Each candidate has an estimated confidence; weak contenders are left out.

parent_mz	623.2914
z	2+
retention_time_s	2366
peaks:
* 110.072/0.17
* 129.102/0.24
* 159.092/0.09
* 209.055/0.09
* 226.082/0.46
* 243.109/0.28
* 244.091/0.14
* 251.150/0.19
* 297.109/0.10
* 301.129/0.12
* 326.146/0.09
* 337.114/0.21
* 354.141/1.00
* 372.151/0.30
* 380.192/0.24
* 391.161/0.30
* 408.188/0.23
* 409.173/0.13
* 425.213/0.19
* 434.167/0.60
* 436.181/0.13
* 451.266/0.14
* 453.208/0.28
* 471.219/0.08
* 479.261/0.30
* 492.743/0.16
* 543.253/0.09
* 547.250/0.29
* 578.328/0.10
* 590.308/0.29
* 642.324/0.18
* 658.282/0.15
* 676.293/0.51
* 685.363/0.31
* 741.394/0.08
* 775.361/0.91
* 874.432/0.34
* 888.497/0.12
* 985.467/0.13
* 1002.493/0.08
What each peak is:
m/z 297.109: y2
m/z 434.167: y3
m/z 547.250: y4
m/z 676.293: y5
m/z 775.361: y6
m/z 874.432: y7
m/z 1002.493: y8
m/z 244.091: b2
m/z 372.151: b3
m/z 471.219: b4
m/z 658.282: y5-H2O
m/z 985.467: y8-NH3
m/z 492.743: y8-H2O^2
m/z 226.082: b2-H2O
m/z 354.141: b3-H2O
m/z 453.208: b4-H2O
m/z 243.109: int. NQ
m/z 251.150: int. LH
m/z 301.129: int. HY
m/z 380.192: int. ELH
m/z 479.261: int. VELH
m/z 543.253: int. ELHY
m/z 110.072: Imm-H
ID: ENQVVELHYD (confidence 0.99)
Formula: C54H80N14O20; Precursor mass error: +0.7 ppm; Matched intensity: 70%; Species: Homo sapiens; Stretches of unproven order: E1-N2, Y9-D10

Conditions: Sample from Homo sapiens. Fragmentation technique: HCD.